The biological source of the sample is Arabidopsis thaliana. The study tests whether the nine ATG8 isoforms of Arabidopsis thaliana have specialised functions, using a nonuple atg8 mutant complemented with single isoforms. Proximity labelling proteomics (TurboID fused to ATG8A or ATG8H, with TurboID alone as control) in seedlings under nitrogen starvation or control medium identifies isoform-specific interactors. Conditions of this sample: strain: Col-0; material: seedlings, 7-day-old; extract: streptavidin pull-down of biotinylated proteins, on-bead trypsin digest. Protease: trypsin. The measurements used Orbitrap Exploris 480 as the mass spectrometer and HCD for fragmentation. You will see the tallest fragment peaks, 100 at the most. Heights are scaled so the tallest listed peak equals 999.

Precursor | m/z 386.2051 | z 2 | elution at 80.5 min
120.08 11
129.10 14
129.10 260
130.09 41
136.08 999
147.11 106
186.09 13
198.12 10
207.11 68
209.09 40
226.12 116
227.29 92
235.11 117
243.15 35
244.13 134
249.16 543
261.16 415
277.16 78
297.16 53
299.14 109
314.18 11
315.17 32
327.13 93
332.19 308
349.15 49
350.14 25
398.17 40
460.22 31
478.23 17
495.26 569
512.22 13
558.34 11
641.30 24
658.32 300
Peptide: IYYGAGK - 90%; alternatively IYYAGGK - 10%
The order of two neighbouring residues is in doubt.
Modifications: none
Molecular formula: C37H54N8O10
Theoretical neutral mass: 770.3963 Da
Precursor error: -0.8 ppm
Bonds covered: 4 of 6
Residues the ladder does not order: G4-G6
Peak annotations (first sequence): immonium Y 136.08, y5+ 495.26, a2+ 249.16, y4+ 332.19, y6+ 658.32, y1-H2O+ 129.10, int. YY-CO 299.14, y1+ 147.11, int. YY 327.13, b2+ 277.16, int. YGAG 349.15, y1-NH3+ 130.09, y4-NH3+ 315.17, y6-NH3+ 641.30, y5-NH3+ 478.23, int. GAG 186.09, y4-H2O+ 314.18